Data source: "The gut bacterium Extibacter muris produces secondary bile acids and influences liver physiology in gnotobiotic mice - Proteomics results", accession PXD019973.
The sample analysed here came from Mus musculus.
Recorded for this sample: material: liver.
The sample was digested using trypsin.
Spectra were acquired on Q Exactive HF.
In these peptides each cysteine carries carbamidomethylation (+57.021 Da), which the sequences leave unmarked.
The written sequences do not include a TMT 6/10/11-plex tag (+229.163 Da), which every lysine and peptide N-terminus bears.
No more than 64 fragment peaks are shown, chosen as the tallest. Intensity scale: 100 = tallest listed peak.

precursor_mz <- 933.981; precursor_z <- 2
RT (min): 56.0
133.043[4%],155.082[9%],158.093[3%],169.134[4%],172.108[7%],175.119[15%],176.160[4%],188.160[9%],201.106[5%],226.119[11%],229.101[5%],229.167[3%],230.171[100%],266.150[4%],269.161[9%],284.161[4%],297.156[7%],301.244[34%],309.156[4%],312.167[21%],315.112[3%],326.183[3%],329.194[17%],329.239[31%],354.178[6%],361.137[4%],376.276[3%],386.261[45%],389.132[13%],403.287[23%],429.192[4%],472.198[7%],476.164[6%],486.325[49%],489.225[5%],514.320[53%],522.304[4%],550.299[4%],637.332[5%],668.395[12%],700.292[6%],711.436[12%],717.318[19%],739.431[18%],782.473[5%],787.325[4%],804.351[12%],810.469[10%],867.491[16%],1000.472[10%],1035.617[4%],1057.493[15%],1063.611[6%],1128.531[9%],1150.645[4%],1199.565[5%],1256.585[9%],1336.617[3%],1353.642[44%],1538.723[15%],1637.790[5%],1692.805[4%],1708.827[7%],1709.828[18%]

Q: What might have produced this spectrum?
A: {"VGQPGAAGPVSPMCPGR": 0.99}

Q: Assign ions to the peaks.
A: intact tag 230.171, b3 514.320, a3 486.325, b2 386.261, y14 1353.642, a1 301.244, b1 329.239, y3-17 312.167, y6 717.318, b6 739.431, y3 329.194, b8 867.491, y16 1538.723, y1 175.119, y10 1057.493, int PMC 389.132, b5 668.395, a6 711.436, y7 804.351, int QP 226.119, b7 810.469, y9 1000.472, y11 1128.531, y13 1256.585, int PG 155.082, y4-17 472.198, int PGAA 297.156, int QPGA 354.178, y6-17 700.292, int SPMC 476.164, b10 1063.611, a7 782.473, y4 489.225, int PM 229.101, y12 1199.565, int PM-28 201.106, int PVS 284.161, b11 1150.645, imm(C(cam)) 133.043, y7-17 787.325, int PVS-18 266.150, a10 1035.617, int CPG 315.112, y1-17 158.093, y14-17 1336.617

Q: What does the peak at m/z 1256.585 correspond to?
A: m/z 1256.585 is labelled y13, which refers to the last 13 residues (GAAGPVSPMCPGR), charge 1+.